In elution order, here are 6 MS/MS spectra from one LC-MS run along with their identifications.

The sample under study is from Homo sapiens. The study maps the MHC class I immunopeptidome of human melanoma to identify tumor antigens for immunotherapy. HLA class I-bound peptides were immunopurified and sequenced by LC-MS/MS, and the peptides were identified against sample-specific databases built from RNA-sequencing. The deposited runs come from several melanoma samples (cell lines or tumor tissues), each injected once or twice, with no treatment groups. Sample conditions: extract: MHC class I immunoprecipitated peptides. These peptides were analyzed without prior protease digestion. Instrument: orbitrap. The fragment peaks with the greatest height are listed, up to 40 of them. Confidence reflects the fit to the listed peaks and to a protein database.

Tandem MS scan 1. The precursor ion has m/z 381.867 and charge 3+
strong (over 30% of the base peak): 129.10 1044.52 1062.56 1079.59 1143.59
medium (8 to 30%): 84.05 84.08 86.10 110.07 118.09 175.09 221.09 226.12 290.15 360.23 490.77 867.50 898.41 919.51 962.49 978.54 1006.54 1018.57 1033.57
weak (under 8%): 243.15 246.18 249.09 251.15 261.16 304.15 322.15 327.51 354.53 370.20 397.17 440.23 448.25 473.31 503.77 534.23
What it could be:
1. M[Oxidation]EKEHLNKV: very strong
Calculated mass: 1142.5754 Da | Share of listed intensity explained: 32% | Bond coverage: 7 of 8 | Stretches of unproven order: M1-E2
Fragment matches:
84.05,imm(E-H2O)
84.08,imm(K-NH3)
86.10,imm(L/I)
110.07,imm(H)
118.09,y1+
246.18,y2+
249.09,a2+
360.23,y3+
370.20,y6++
473.31,y4+
534.23,b4+
867.50,y7+
898.41,b7+
978.54,y8-H2O+
1143.59,p+

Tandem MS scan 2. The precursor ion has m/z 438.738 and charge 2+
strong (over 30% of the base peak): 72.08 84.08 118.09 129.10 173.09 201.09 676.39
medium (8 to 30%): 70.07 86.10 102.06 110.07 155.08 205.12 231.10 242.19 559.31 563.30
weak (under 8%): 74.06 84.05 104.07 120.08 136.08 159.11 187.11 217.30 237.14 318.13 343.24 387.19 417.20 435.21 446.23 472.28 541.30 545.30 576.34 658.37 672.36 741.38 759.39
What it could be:
1. AELKTESV: very strong
Calculated mass: 875.4600 Da | Share of listed intensity explained: 81% | Bond coverage: 5 of 7 | Stretches of unproven order: A1-E2, T5-E6
Fragment matches:
72.08,imm(V)
74.06,imm(T)
84.05,imm(E-H2O)
84.08,imm(K-NH3)
86.10,imm(L/I)
102.06,imm(E)
118.09,y1+
173.09,a2+
187.11,y2-H2O+
201.09,b2+
205.12,y2+
231.10,internal TE
242.19,internal LK
318.13,internal TES
343.24,internal LKT
417.20,y4-H2O+
435.21,y4+
446.23,internal KTES
472.28,internal ELKT
545.30,y5-H2O+
563.30,y5+
658.37,y6-H2O+
672.36,b6+
676.39,y6+
741.38,b7-H2O+
759.39,b7+

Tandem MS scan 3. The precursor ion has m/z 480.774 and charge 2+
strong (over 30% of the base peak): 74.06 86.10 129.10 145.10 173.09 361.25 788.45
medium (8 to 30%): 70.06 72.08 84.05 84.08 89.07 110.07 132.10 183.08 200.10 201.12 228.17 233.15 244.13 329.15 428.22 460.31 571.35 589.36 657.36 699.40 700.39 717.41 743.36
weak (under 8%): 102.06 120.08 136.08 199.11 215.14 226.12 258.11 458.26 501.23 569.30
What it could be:
1. TAAQEVKTL: very strong
Calculated mass: 959.5288 Da | Share of listed intensity explained: 77% | Bond coverage: 7 of 8 | Stretches of unproven order: T1-A2
Fragment matches:
72.08,imm(V)
74.06,a1+
84.05,imm(E-H2O)
84.08,imm(K-NH3)
86.10,imm(L/I)
102.06,imm(E)
132.10,y1+
145.10,a2+
173.09,b2+
200.10,internal AQ
215.14,y2-H2O+
226.12,b3-H2O+
228.17,internal VK
233.15,y2+
244.13,b3+
258.11,internal QE
329.15,internal AQE
361.25,y3+
428.22,internal AQEV
458.26,internal EVKT
460.31,y4+
501.23,b5+
571.35,y5-H2O+
589.36,y5+
700.39,y6-NH3+
717.41,y6+
788.45,y7+

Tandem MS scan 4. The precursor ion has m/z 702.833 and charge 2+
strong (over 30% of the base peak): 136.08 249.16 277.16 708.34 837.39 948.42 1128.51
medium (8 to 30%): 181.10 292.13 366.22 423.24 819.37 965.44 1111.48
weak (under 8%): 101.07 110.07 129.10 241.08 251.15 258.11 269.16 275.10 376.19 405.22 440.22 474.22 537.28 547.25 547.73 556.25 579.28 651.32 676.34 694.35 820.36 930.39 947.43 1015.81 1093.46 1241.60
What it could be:
1. YLYQEGNNGPHL: very strong
Calculated mass: 1403.6470 Da | Share of listed intensity explained: 91% | Bond coverage: 10 of 11 | Stretches of unproven order: H11-L12
Fragment matches:
101.07,imm(Q)
110.07,imm(H)
136.08,imm(Y)
249.16,a2+
251.15,y2-H2O+
258.11,internal QE
269.16,y2+
277.16,b2+
292.13,internal YQ
366.22,y3+
423.24,y4+
440.22,b3+
474.22,y9-H2O++
537.28,y5+
556.25,y10-NH3++
651.32,y6+
708.34,y7+
819.37,y8-H2O+
820.36,y8-NH3+
837.39,y8+
947.43,y9-H2O+
948.42,y9-NH3+
965.44,y9+
1111.48,y10-NH3+
1128.51,y10+
1241.60,y11+

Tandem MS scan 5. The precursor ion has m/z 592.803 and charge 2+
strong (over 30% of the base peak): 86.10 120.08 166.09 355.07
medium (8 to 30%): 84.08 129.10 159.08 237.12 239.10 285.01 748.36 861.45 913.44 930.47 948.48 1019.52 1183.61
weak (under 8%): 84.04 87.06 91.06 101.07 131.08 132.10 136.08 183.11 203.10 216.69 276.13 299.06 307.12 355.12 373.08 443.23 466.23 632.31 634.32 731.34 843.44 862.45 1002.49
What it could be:
1. KTFQENLSAF: very strong
Calculated mass: 1183.5873 Da | Share of listed intensity explained: 72% | Bond coverage: 5 of 9 | Stretches of unproven order: K1-E5
Fragment matches:
84.04,imm(E-H2O)
84.08,imm(K-NH3)
86.10,imm(L/I)
87.06,imm(N)
101.07,imm(Q)
120.08,imm(F)
131.08,internal SA-CO
159.08,internal SA
166.09,y1+
237.12,y2+
276.13,internal FQ
466.23,b8-NH3++
634.32,b5+
731.34,b6-NH3+
748.36,b6+
843.44,b7-H2O+
861.45,b7+
930.47,b8-H2O+
948.48,b8+
1002.49,b9-NH3+
1019.52,b9+

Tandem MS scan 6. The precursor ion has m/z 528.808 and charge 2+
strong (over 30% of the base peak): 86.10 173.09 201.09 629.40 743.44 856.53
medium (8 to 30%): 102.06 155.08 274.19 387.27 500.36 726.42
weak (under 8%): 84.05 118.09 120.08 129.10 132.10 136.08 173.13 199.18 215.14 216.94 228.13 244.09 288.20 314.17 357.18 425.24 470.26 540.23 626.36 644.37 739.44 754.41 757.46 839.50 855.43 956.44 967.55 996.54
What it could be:
1. AEINEIIRV: very strong
Calculated mass: 1055.5975 Da | Share of listed intensity explained: 87% | Bond coverage: 7 of 8 | Stretches of unproven order: A1-E2
Fragment matches:
84.05,imm(E-H2O)
86.10,imm(L/I)
102.06,imm(E)
118.09,y1+
173.09,a2+
201.09,b2+
228.13,internal IN
244.09,internal NE
274.19,y2+
314.17,b3+
357.18,internal EIN
387.27,y3+
470.26,internal INEI
500.36,y4+
540.23,b5-NH3+
629.40,y5+
726.42,y6-NH3+
743.44,y6+
839.50,y7-NH3+
856.53,y7+
967.55,y8-H2O+